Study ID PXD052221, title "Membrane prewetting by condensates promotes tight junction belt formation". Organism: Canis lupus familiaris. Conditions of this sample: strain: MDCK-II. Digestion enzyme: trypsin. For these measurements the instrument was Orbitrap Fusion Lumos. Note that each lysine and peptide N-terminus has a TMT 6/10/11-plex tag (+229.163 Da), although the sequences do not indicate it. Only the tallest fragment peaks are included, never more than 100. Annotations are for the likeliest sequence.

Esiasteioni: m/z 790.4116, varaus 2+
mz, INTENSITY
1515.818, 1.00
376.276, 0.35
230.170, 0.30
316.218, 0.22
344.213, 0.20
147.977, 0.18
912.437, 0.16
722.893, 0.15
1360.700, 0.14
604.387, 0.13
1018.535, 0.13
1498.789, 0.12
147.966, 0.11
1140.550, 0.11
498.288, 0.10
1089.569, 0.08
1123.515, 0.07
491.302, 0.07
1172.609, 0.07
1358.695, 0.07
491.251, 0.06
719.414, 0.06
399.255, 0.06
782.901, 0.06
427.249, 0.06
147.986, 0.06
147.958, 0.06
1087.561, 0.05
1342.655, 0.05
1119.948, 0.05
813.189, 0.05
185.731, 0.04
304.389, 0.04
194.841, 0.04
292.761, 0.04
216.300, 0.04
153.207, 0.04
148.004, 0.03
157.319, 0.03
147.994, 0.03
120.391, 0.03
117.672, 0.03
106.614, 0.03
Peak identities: 230.17 is tag ion; 316.22 is a1; 344.21 is b1; 376.28 is y1; 427.25 is b2-CH4SO; 491.25 is b2; 491.30 is y2; 498.29 is b3-CH4SO; 604.39 is y3; 719.41 is y4; 912.44 is b7-CH4SO; 1018.54 is y7; 1089.57 is y8; 1140.55 is b9-CH4SO; 1172.61 is y9-CH4SO
Proposed sequence: NM[Oxidation]AGNQDLDK
Confidence in the match: almost certain
Modifications: oxidation on M2
Formula: C59[13C]8H112N16[15N]2O23S
Theoretical neutral mass: 1578.8078 Da
Mass error: +0.6 ppm
Bonds covered: 7 of 9
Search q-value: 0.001
Precursor neutral mass: 1578.809 Da